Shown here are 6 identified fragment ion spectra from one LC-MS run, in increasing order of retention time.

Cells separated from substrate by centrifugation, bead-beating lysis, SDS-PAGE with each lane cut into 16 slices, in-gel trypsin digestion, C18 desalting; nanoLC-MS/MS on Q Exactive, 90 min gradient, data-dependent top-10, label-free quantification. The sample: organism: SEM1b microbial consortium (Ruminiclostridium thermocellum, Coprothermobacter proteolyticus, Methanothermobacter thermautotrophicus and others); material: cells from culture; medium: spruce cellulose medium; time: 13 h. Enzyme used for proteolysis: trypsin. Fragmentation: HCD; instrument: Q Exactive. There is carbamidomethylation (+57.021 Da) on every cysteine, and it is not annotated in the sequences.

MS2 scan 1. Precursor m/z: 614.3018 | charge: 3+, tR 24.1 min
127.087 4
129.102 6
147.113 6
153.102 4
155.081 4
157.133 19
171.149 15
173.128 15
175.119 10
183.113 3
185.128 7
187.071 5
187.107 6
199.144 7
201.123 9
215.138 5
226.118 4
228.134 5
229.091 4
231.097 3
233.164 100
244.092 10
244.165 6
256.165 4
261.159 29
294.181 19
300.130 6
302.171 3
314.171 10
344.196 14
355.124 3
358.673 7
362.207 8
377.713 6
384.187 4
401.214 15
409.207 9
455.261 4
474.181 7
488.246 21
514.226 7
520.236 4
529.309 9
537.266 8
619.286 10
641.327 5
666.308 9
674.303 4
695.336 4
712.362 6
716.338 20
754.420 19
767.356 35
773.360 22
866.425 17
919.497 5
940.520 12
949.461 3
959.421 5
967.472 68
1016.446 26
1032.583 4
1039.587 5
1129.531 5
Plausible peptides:
  VVDVNNALGGEGPMSPER - 99%
From protein: Probable butyrate kinase (buk, B5Y8N2)
Organism: Coprothermobacter proteolyticus
Observed mass: 1839.884 Da
Peak labels:
  171.149 a2
  175.119 y1
  199.144 b2
  228.134 int LGG
  244.092 int GGE
  300.130 int NNA
  314.171 b3
  358.673 y6^2
  384.187 y3-NH3
  401.214 y3
  488.246 y4
  619.286 y5
  641.327 b6
  695.336 b7-NH3
  712.362 b7
  716.338 y6
  773.360 y7
  959.421 y9
  1016.446 y10
  1129.531 y11
Probably co-isolated: AAIAAGADGLIVEVHPNPK, charge 3, m/z 615.01; its peaks: y1 147.113, y2 244.165, b3 256.165, b6 455.261, y8 919.497, y9 1032.583

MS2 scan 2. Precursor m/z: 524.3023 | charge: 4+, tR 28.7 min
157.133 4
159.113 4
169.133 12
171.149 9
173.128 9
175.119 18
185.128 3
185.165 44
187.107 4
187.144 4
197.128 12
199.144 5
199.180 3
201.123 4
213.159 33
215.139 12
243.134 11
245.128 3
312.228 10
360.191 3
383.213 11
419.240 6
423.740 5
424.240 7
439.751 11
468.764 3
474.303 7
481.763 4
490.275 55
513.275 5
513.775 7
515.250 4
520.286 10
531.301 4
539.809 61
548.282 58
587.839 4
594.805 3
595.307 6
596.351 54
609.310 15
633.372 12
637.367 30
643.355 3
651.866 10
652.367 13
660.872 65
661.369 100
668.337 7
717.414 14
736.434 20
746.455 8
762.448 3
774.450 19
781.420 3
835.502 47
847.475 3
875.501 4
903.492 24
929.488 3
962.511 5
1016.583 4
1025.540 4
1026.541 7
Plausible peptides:
  RVYELLELVTLRPEHAR - 99%
From protein: Oligopeptide transport ATP-binding protein AppF (COPRO5265_0640, B5Y898)
Organism: Coprothermobacter proteolyticus
Observed mass: 2093.180 Da
Peak labels:
  173.128 int VT-CO
  175.119 y1
  185.165 int LV-CO
  187.144 int TL-CO
  197.128 int TL-H2O
  201.123 int VT
  213.159 int LV
  215.139 int TL
  243.134 int EL
  383.213 y3
  419.240 b3
  439.751 y7^2
  481.763 y8-NH3^2
  490.275 y8^2
  520.286 a4
  531.301 y9-NH3^2
  539.809 y9^2
  548.282 b4
  587.839 y10-NH3^2
  596.351 y10^2
  609.310 y5
  633.372 a5
  643.355 b5-H2O
  651.866 y11-H2O^2
  652.367 y11-H2O^2 iso1
  660.872 y11^2
  661.369 b5
  717.414 y12^2
  746.455 a6
  774.450 b6
  875.501 a7
  903.492 b7
  962.511 y8-NH3
  1016.583 b8

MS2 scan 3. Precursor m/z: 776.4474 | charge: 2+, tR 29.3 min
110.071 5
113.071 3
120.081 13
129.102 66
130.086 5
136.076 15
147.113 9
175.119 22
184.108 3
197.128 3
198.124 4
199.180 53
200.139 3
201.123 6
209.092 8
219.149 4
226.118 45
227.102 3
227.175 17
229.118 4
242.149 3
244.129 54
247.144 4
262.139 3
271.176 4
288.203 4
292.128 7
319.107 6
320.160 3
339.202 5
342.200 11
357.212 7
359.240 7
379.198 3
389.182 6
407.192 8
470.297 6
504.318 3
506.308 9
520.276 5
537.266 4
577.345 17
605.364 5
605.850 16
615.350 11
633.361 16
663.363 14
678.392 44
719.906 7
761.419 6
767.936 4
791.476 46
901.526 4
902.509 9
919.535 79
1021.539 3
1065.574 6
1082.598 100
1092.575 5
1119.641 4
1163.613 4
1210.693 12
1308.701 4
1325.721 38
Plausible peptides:
  IIDKYQLTAFALR - 99%
From protein: L-fucose isomerase (COPRO5265_0283, B5Y7A3)
Organism: Coprothermobacter proteolyticus
Observed mass: 1550.880 Da
Peak labels:
  120.081 Imm-F
  136.076 Imm-Y
  175.119 y1
  199.180 a2
  201.123 int ID-CO
  227.175 b2
  229.118 int ID
  242.149 int QL
  244.129 int DK
  271.176 y2-NH3
  288.203 y2
  292.128 int YQ
  320.160 int TAF
  342.200 b3
  357.212 int IDK
  359.240 y3
  407.192 int DKY
  470.297 b4
  506.308 y4
  520.276 int IDKY
  577.345 y5
  605.364 a5
  605.850 y10^2
  615.350 b5-H2O
  633.361 b5
  663.363 y11^2
  678.392 y6
  719.906 y12^2
  761.419 b6
  767.936 precursor-NH3^2
  791.476 y7
  901.526 y8-H2O
  902.509 y8-NH3
  919.535 y8
  1065.574 y9-NH3
  1082.598 y9
  1210.693 y10
  1308.701 y11-NH3
  1325.721 y11

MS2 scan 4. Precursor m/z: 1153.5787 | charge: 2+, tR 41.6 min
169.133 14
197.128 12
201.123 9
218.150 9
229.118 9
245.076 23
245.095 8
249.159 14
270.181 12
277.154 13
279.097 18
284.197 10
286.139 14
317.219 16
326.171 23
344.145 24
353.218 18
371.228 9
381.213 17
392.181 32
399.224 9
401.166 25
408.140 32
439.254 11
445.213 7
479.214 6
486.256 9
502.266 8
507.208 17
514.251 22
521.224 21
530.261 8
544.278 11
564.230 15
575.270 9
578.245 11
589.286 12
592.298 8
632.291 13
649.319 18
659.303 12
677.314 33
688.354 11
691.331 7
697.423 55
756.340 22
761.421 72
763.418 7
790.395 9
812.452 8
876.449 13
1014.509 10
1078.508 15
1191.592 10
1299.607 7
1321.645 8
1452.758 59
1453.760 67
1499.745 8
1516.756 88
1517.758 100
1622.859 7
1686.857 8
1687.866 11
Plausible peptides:
  IYDEVGIPVEISDDPM(ox)TVVAK - 99%
From protein: Cell shape-determining protein MreB (mreB, A0A842YPQ8)
Organism: Methanothermobacter thermautotrophicus
Observed mass: 2305.143 Da
Peak labels:
  201.123 y2-NH3
  218.150 y2
  249.159 a2
  270.181 int VGI
  277.154 b2
  286.139 int EVG
  317.219 y3
  326.171 int PVE
  344.145 int DEV
  371.228 int TVVA
  392.181 b3
  399.224 int EVGI
  401.166 int DEVG
  408.140 int YDE
  439.254 int IPVE
  445.213 int PM(ox)TV
  507.208 int YDEV
  521.224 b4
  544.278 int PM(ox)TVV
  649.319 a6
  659.303 b6-H2O
  677.314 b6
  697.423 y7-CH4SO
  761.421 y7
  790.395 b7
  812.452 y8-CH4SO
  876.449 y8
  1014.509 y10-CH4SO
  1078.508 y10
  1191.592 y11
  1452.758 y14-CH4SO
  1453.760 y14-CH4SO iso1
  1516.756 y14
  1517.758 y14 iso1
  1622.859 y16-CH4SO
  1686.857 y16
  1687.866 y16 iso1

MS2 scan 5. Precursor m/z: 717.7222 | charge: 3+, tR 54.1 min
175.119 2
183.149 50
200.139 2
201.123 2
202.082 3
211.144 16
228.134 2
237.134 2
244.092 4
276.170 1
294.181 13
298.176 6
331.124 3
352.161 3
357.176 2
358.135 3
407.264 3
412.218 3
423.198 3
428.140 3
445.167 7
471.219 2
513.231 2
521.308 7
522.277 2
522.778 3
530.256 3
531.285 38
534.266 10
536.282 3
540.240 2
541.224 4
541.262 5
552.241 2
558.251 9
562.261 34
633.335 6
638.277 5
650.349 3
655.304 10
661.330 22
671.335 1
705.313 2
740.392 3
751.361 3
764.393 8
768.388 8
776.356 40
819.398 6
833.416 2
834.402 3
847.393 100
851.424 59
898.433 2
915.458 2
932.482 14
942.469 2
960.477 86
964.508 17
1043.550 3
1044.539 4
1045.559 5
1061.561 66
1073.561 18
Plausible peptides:
  QLAEHVDALIPISNENIFK - 90%
From protein: Cell division protein FtsZ (ftsZ, B5Y8D3)
Organism: Coprothermobacter proteolyticus
Observed mass: 2150.145 Da
Peak labels:
  183.149 int IP-CO
  200.139 int NI-CO
  201.123 int IS
  202.082 int SN
  211.144 int IP
  228.134 int NI
  237.134 int HV
  244.092 int NE
  276.170 y2-H2O
  294.181 y2
  298.176 int PIS
  331.124 int SNE
  352.161 int HVD
  357.176 int ENI
  358.135 int NEN
  407.264 y3
  412.218 int PISN
  423.198 int HVDA
  445.167 int SNEN
  471.219 int NENI
  521.308 y4
  522.277 y9-H2O^2
  522.778 y9-H2O^2 iso1
  531.285 y9^2
  541.262 int PISNE
  562.261 b5-NH3
  650.349 y5
  655.304 int PISNEN
  661.330 b6-NH3
  764.393 y6
  776.356 b7-NH3
  833.416 y7-H2O
  834.402 y7-NH3
  847.393 b8-NH3
  851.424 y7
  960.477 b9-NH3
  964.508 y8
  1043.550 y9-H2O
  1044.539 y9-NH3
  1061.561 y9
  1073.561 b10-NH3

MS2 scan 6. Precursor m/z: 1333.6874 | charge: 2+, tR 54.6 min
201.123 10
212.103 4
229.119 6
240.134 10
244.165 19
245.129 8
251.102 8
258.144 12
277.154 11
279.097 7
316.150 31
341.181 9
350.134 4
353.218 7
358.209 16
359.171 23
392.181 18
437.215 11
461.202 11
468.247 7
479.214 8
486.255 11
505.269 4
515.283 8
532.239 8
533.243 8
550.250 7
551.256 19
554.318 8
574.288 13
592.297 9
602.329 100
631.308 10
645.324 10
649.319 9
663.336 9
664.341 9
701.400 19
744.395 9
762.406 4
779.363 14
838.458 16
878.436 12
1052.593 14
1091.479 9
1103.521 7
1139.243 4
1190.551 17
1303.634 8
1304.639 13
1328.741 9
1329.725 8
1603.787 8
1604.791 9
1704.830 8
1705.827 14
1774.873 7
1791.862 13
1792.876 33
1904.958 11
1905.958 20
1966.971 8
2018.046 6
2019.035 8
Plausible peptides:
  AVSLDYLLSTCDYITIHVPFNPK - 99%
From protein: D-3-phosphoglycerate dehydrogenase (Cthe_3035, A3DJV2)
Organism: Acetivibrio thermocellus
Observed mass: 2665.360 Da
Peak labels:
  201.123 int SL
  212.103 int NP
  229.119 int LD
  240.134 b3-H2O
  244.165 y2
  245.129 int PF
  251.102 int DY-CO
  258.144 b3
  277.154 int YL
  279.097 int DY
  316.150 int SLD
  341.181 y3-NH3
  353.218 b4-H2O
  358.209 y3
  359.171 int PFN
  392.181 int LDY
  468.247 b5-H2O
  479.214 int SLDY
  486.255 b5
  505.269 y4
  602.329 y5
  631.308 b6-H2O
  649.319 b6
  701.400 y6
  744.395 b7-H2O
  762.406 b7
  838.458 y7
  1052.593 y9
  1328.741 y11
  1603.787 y13
  1604.791 y13 iso1
  1704.830 y14
  1705.827 y14 iso1
  1774.873 y15-NH3
  1791.862 y15
  1904.958 y16
  1905.958 y16 iso1
  2018.046 y17
  2019.035 y17 iso1